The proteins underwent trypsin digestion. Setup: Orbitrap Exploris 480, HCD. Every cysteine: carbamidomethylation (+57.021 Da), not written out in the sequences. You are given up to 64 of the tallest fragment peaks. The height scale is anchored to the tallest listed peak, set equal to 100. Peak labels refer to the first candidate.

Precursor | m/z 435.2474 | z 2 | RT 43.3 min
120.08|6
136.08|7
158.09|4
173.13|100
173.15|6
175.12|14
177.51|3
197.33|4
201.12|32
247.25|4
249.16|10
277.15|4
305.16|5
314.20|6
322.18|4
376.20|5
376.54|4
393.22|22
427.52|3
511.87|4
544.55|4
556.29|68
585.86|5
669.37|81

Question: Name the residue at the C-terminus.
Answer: R (arginine).

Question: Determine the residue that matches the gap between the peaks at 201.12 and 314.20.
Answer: A residue mass of 113.08, that of leucine or isoleucine (L/I), matches the observed gap of 113.08.

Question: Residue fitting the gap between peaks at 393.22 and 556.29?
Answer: The residue matching the gap of 163.07 is tyrosine (Y), residue mass 163.06.

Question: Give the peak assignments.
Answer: 175.12 is y(1)+; 322.18 is y(2)+; 393.22 is y(3)+; 556.29 is y(4)+; 669.37 is y(5)+; 201.12 is b(2)+; 314.20 is b(3)+; 158.09 is y(1)-NH3+; 305.16 is y(2)-NH3+; 376.20 is y(3)-NH3+; 173.13 is a(2)+; 249.16 is internal LY-CO; 277.15 is internal LY; 120.08 is immonium F; 136.08 is immonium Y

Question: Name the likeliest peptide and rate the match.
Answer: SLLYAFR [0.99]

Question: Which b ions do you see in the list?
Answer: b2 and b3.

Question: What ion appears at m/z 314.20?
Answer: The annotation at m/z 314.20 is b(3)+, which stands for the first 3 residues (SLL), charge 1+.

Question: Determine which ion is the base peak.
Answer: The m/z 173.13 peak is a(2)+, meaning the first 2 residues (SL), charge 1+, minus CO.

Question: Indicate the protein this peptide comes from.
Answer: PCI domain-containing protein 2 homolog (C27F2.10, Q95QU0), residues 244 to 250.